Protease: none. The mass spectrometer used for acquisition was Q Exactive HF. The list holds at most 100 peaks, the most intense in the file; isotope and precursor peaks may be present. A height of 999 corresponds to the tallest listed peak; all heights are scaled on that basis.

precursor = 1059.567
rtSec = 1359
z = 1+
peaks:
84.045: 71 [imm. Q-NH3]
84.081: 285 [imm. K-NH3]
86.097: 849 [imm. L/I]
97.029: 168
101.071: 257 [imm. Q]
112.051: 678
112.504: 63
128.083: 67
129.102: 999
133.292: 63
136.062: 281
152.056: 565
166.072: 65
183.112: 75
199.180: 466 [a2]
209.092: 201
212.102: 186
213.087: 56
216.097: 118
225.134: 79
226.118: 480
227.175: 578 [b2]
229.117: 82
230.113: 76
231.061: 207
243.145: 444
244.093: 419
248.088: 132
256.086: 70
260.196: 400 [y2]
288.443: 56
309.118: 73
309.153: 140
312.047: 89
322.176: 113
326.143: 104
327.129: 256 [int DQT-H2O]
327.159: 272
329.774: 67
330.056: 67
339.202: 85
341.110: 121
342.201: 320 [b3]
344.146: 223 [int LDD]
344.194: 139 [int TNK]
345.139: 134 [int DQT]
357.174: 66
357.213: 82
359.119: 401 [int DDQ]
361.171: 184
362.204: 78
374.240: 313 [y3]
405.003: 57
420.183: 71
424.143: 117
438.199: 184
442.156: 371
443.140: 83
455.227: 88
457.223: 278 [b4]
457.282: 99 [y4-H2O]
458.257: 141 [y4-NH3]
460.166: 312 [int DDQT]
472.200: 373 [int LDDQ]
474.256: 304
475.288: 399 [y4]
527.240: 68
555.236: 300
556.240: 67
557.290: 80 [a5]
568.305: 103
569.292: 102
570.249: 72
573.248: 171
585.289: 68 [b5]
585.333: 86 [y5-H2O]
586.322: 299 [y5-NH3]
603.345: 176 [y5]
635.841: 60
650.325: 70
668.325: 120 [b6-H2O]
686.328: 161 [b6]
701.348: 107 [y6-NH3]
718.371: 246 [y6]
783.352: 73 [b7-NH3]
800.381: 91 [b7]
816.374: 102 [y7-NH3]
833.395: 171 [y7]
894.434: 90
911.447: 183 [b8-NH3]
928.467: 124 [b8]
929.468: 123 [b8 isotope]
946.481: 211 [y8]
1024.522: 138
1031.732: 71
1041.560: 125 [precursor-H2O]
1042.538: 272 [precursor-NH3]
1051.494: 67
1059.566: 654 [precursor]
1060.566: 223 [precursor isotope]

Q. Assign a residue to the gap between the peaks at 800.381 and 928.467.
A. The match is lysine (K): gap 128.086, residue mass 128.095.

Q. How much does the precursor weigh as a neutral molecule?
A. Multiplying (m/z − 1.00728) by 1 gives a neutral mass of 1058.560 Da.

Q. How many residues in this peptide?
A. It contains 9 residues.

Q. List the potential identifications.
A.
1) ILDDQTNKL (prob. 0.99)

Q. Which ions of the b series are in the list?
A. b2, b3, b4, b5, b6, b7 and b8.

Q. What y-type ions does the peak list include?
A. y2, y3, y4, y5, y6, y7 and y8.

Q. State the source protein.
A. Disabled homolog 2 (DAB2, P98082), residues 198 to 206.